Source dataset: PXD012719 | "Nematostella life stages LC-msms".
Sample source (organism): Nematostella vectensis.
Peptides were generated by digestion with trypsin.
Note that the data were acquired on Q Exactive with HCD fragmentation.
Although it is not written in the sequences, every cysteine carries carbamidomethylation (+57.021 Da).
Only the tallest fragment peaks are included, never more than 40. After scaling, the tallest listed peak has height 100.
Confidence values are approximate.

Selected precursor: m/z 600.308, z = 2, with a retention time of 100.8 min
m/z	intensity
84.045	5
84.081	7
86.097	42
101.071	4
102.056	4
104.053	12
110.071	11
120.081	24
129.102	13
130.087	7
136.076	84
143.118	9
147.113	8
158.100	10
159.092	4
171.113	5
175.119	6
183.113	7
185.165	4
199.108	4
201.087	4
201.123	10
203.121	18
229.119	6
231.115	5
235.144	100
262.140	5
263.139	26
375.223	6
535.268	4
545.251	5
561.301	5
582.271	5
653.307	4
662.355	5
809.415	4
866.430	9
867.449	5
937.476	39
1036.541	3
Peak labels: 147.113 -> y1, 262.140 -> y2, 375.223 -> y3, 561.301 -> y4, 662.355 -> y5, 809.415 -> y6, 866.430 -> y7, 937.476 -> y8, 1036.541 -> y9, 263.139 -> b2, 129.102 -> y1-H2O, 130.087 -> y1-NH3, 235.144 -> a2, 143.118 -> int(VA-CO), 171.113 -> int(VA), 201.123 -> int(LD-CO), 229.119 -> int(LD), 84.081 -> imm K-NH3, 86.097 -> imm L/I, 120.081 -> imm F, 136.076 -> imm Y, 159.092 -> imm W
Proposed sequence: YVAGFTWLDK, confident, 99%
Calculated monoisotopic mass: 1198.6023 Da; Neutral mass: 1198.601 Da